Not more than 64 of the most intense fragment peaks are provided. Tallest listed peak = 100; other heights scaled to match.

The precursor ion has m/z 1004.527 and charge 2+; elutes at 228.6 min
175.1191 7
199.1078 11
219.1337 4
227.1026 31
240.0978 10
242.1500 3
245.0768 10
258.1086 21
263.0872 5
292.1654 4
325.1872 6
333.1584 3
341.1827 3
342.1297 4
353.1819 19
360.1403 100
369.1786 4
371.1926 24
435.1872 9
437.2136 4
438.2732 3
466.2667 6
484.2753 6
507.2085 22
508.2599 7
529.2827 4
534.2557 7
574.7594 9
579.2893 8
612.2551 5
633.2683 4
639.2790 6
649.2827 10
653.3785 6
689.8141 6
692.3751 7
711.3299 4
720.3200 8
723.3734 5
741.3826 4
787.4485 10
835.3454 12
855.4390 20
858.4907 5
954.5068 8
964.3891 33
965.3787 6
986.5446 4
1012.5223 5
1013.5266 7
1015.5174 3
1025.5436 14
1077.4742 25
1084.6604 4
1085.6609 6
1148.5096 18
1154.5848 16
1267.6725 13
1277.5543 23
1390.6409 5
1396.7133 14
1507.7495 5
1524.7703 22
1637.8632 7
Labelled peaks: y1 +R 175.1191; y3 +FD 437.2136; y5 +AA 579.2893; y6 +L 692.3751; y7 +Y 855.4390; y8 +V 954.5068; y9 +A 1025.5436; y10 +E 1154.5848; y11 +L 1267.6725; y12 +E 1396.7133; y13 +Q 1524.7703; y14 +I 1637.8632; b2 +EQ 258.1086; b3 +L 371.1926; b4 +I 484.2753; b6 +QE 741.3826; y13-NH3 1507.7495; b2-H2O 240.0978; b3-H2O 353.1819; b4-H2O 466.2667; b6-H2O 723.3734
Call: EQLIQELEAVYLAAFDR 99%
Mods: none
Elemental formula: C91H142N22O29
Theoretical neutral mass: 2007.0313 Da
Matched intensity: 34%
Bond coverage: 13 of 16
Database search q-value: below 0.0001
Neutral mass: 2007.039 Da

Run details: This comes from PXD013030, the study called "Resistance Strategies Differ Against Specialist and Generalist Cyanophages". The sample: organism: Synechococcus; treatment: cyanophage infection. The protease used was trypsin. MS instrument: Q Exactive | fragmentation: HCD.